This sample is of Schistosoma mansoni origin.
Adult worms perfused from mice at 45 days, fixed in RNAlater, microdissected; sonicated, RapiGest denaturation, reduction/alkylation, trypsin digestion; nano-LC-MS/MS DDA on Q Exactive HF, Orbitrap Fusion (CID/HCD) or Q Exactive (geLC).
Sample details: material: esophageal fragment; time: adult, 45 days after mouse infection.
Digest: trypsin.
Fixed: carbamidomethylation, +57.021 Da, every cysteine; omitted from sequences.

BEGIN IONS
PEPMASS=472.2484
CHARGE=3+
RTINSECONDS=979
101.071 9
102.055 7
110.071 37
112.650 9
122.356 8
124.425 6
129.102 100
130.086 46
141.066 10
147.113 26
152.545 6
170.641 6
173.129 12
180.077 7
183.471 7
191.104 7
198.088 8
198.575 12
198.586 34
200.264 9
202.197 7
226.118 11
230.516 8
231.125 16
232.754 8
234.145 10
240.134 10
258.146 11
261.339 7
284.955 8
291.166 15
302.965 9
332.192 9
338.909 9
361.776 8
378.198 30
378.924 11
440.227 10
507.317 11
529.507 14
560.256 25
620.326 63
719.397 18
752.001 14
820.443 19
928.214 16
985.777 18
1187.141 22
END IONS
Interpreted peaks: 147.113 (y1+) | 234.145 (y2+) | 291.166 (y3+) | 378.198 (y4+) | 620.326 (y6+) | 719.397 (y7+) | 820.443 (y8+) | 129.102 (y1-H2O+) | 130.086 (y1-NH3+) | 198.088 (b2-H2O+) | 440.227 (b4-H2O+) | 101.071 (a1+) | 240.134 (int LSG-H2O) | 258.146 (int LSG) | 102.055 (imm. E) | 110.071 (imm. H)
Proposed peptide: QSNKHTVELSGSK
Match confidence: very strong, 99%
PTMs: none | Molecular formula: C58H99N19O22 | Theoretical neutral mass: 1413.7212 Da | Mass error: +1.5 ppm | Bond coverage: 7 of 12 | Protein's organism: Schistosoma mansoni | Precursor neutral mass: 1413.723 Da | Order not fixed by the main ion series: Q1-H5, E8-L9